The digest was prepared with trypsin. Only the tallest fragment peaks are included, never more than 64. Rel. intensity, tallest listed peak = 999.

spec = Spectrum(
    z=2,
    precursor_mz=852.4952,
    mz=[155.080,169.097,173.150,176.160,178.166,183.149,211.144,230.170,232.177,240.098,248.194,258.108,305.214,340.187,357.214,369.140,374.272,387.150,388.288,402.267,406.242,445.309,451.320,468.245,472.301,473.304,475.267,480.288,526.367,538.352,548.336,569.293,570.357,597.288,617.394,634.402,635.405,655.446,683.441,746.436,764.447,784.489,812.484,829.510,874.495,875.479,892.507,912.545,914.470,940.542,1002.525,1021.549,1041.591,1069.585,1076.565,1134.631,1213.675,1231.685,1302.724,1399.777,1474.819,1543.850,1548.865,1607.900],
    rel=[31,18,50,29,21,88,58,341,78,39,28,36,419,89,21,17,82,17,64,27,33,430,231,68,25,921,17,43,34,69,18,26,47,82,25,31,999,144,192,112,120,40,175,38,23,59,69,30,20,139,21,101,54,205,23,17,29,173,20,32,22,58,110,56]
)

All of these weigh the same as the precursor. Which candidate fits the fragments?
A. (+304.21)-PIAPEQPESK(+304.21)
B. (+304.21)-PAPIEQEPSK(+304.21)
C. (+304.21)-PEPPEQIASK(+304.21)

Answer: B ((+304.21)-PAPIEQEPSK(+304.21)). The b and y ions that match come to 10 for A, 16 for B and 4 for C.

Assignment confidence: 99%
Peaks accounted for:
  635.405 y3
  473.304 b2
  445.309 a2
  305.214 cleaved tag
  451.320 y1
  1069.585 b7
  683.441 b4
  812.484 b5
  1231.685 y8
  655.446 a4
  940.542 b6
  764.447 y4
  746.436 y4-H2O
  1021.549 y6
  340.187 internal-PIE
  183.149 internal-PI-CO
  597.288 internal-PIEQE
  374.272 a1
  892.507 y5
  538.352 y2
  468.245 internal-PIEQ
  875.479 y5-NH3
  211.144 internal-PI
  1041.591 a7
  570.357 b3
  784.489 a5
  240.098 internal-EQ-H2O
  258.108 internal-EQ
  912.545 a6
  1213.675 y8-H2O
  402.267 b1
  617.394 y3-H2O
  874.495 y5-H2O
  1302.724 y9
  169.097 internal-AP
  369.140 internal-EQE-H2O
  1134.631 y7
  387.150 internal-EQE